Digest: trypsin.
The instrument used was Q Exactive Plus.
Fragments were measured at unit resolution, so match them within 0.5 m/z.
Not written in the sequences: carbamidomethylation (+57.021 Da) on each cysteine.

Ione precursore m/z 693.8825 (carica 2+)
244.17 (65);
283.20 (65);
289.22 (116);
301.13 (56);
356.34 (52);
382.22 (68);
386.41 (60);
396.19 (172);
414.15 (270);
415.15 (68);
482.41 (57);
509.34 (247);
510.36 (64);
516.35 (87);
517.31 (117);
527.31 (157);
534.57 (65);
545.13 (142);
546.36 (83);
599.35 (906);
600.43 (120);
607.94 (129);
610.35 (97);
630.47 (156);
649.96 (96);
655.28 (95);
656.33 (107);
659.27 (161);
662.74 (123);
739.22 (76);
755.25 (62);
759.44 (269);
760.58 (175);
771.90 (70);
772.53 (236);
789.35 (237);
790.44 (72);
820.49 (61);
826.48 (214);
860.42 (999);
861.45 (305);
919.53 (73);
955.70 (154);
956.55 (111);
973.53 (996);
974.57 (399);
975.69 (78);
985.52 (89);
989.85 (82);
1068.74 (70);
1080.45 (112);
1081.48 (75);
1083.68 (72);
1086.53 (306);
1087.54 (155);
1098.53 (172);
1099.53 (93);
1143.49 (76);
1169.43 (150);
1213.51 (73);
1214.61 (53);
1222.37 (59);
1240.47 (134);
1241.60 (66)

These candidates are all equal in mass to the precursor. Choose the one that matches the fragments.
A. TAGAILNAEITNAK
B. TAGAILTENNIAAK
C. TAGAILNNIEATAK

(B)

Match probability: 99%
Fragment ions:
b4-H2O 283.20
y3 289.22
b4 301.13
b5-H2O 396.19
b5 414.15
b5 isotope 415.15
b6-H2O 509.34
b6-H2O isotope 510.36
y5 516.35
b6 527.31
y12(2+) 607.94
b7-H2O 610.35
y6 630.47
b8-H2O 739.22
y7 759.44
y8 860.42
y8 isotope 861.45
y9 973.53
y9 isotope 974.57
b10 985.52
b11-H2O 1080.45
y10 1086.53
y10 isotope 1087.54
b11 1098.53
b11 isotope 1099.53
b13 1240.47
b13 isotope 1241.60